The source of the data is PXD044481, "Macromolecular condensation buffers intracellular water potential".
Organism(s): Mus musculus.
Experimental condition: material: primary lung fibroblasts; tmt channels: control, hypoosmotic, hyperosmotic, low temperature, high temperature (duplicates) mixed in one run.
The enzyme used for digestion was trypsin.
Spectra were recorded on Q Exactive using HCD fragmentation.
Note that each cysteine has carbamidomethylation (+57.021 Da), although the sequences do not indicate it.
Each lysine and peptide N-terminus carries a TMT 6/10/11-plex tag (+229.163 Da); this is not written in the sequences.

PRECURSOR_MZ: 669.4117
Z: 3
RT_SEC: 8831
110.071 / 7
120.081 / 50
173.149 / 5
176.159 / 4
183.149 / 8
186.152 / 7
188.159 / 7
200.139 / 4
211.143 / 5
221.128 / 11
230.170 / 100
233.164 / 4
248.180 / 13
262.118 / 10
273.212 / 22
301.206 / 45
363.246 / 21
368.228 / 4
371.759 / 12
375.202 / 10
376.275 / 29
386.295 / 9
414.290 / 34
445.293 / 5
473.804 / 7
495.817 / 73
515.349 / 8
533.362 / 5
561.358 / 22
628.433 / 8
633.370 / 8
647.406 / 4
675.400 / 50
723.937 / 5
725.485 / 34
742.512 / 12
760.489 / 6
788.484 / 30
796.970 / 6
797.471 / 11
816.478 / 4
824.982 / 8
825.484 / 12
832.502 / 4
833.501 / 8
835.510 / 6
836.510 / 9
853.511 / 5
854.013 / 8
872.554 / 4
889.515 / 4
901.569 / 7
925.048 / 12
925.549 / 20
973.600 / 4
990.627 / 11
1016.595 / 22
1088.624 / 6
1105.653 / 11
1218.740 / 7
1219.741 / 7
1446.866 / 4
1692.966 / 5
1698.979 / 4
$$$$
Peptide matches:
#1 ALFNLIDTFPLRK | 99%
Molecular formula: C90[13C]8H158N20[15N]2O22
Theoretical neutral mass: 2005.2130 Da
Precursor mass error: +0.1 ppm
Matched intensity: 79%
Bonds covered: 10 of 12
Protein match: Sushi-repeat-containing protein SRPX (Srpx, Q9R0M3)
Organism: Mus musculus
Termini: one end was not made by the enzyme
Fragment annotation: y(1) +K at 376.275, y(4) +PLR at 742.512, y(4)++ at 371.759, y(5)++ +F at 445.293, y(6) +T at 990.627, y(6)++ at 495.817, y(7) +D at 1105.653, y(8) +I at 1218.740, y(11)++ +FNL at 796.970, y(12)++ +L at 853.511, b(1) +A at 301.206, b(2) +L at 414.290, b(3) +F at 561.358, b(4) +N at 675.400, b(5) +L at 788.484, b(6) +I at 901.569, b(7) +D at 1016.595, y(2)-NH3 at 515.349, y(3)-NH3 at 628.433, y(4)-NH3 at 725.485, y(4)-NH3++ at 363.246, y(5)-NH3 at 872.554, y(6)-NH3 at 973.600, y(7)-NH3 at 1088.624, a(1) at 273.212, a(2) at 386.295, a(3) at 533.362, a(4) at 647.406, a(5) at 760.489, internal-PL-CO at 183.149, internal-PL at 211.143, internal-FN at 262.118, internal-LFN at 375.202, imm. F at 120.081, cleaved tag at 230.170, y(11)++ isotope at 797.471, y(12)++ isotope at 854.013, y(8) isotope at 1219.741